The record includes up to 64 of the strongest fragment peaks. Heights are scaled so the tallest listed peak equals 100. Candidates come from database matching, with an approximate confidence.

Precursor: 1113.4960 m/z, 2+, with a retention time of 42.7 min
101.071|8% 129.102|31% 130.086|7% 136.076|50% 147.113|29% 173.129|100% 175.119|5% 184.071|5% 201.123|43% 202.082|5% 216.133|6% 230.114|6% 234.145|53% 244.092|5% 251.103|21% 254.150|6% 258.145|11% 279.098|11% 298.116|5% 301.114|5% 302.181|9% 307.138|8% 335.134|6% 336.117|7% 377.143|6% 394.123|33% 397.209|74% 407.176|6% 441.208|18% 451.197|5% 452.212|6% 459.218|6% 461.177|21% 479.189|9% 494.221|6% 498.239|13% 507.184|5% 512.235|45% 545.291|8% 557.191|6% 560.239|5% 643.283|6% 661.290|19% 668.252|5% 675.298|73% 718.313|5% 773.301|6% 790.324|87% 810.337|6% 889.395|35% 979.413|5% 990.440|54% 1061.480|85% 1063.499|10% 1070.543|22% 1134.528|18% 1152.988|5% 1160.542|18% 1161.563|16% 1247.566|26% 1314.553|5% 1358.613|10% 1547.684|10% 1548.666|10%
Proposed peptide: TVGSGGGYGDQSVATVDYDYSK
Posterior probability: 99%
Theoretical neutral mass: 2224.9760 Da; Intensity explained: 82%; Taxon: Phaeodactylum tricornutum; Order not shown by the fragments: T1-V2, S4-G6, G7-Y8, G9-Q11
Assigned peaks: 101.071 = imm. Q | 129.102 = y1-H2O+ | 130.086 = y1-NH3+ | 136.076 = imm. Y | 147.113 = y1+ | 173.129 = a2+ | 184.071 = int. GSG-H2O | 201.123 = b2+ | 202.082 = int. GSG | 216.133 = y2-H2O+ | 234.145 = y2+ | 244.092 = int. DQ | 251.103 = int. YS | 258.145 = b3+ | 279.098 = int. DY | 301.114 = int. GDQ | 335.134 = int. GGGY | 336.117 = int. YGD | 394.123 = int. DYD | 397.209 = y3+ | 441.208 = b6-H2O+ | 459.218 = b6+ | 494.221 = y4-H2O+ | 512.235 = y4+ | 557.191 = int. DYDY | 661.290 = b8-H2O+ | 675.298 = y5+ | 718.313 = b9-H2O+ | 773.301 = y6-NH3+ | 790.324 = y6+ | 889.395 = y7+ | 979.413 = b11+ | 990.440 = y8+ | 1061.480 = y9+ | 1160.542 = y10+ | 1247.566 = y11+ | 1358.613 = y12-NH3+ | 1547.684 = y14+

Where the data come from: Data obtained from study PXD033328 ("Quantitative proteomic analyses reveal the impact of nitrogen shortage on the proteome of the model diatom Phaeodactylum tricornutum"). Species: Phaeodactylum tricornutum. Recorded for this sample: strain: Pt1 CCMP2561; material: cells; time: 7 days. Cleaved with trypsin. Mass spectrometer: Q Exactive HF. Fragmentation method: HCD.